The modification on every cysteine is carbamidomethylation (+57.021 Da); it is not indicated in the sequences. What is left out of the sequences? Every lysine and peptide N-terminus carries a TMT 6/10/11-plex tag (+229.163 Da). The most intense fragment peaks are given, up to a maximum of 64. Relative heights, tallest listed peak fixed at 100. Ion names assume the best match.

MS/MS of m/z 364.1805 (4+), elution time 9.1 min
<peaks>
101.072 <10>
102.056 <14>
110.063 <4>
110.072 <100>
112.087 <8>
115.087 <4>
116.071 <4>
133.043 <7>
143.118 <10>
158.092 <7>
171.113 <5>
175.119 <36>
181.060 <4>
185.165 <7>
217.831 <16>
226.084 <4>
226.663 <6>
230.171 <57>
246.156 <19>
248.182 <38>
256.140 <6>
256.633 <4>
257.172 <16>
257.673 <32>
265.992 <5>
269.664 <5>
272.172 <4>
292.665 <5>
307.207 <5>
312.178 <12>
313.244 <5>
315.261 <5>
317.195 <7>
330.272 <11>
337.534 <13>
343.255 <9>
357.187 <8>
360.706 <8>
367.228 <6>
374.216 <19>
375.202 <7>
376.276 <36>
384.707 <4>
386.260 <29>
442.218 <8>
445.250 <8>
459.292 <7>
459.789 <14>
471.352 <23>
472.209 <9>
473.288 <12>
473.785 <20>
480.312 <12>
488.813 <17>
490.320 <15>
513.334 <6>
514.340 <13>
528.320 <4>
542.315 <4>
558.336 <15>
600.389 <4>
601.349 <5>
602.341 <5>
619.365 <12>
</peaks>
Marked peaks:
* 110.072 = Imm-H
* 230.171 = cleaved tag
* 175.119 = y1
* 480.312 = b2
* 312.178 = y2
* 101.072 = Imm-Q
* 343.255 = b1
* 472.209 = y3
* 442.218 = b5++
* 112.087 = Imm-R-NH3
* 158.092 = y1-NH3
* 133.043 = Imm-C(cam)
* 315.261 = a1
* 384.707 = b4++
Leading candidate: LHQCDVCHR, 99%
Mods: only the fixed ones
Matched intensity: 34%
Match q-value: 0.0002
Protein: Zinc finger protein 212 (Zfp212, G3V6U6)
Neutral mass: 1452.693 Da
Stretches of unproven order: Q3-C4

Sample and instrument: Species of origin: Rattus norvegicus. Experimental condition: material: adenohypophysis; multiplexed conditions: negative control and GnRH (gonadorelin) treated. Proteolysis was carried out with trypsin. The measurements used Q Exactive HF as the mass spectrometer and HCD for fragmentation.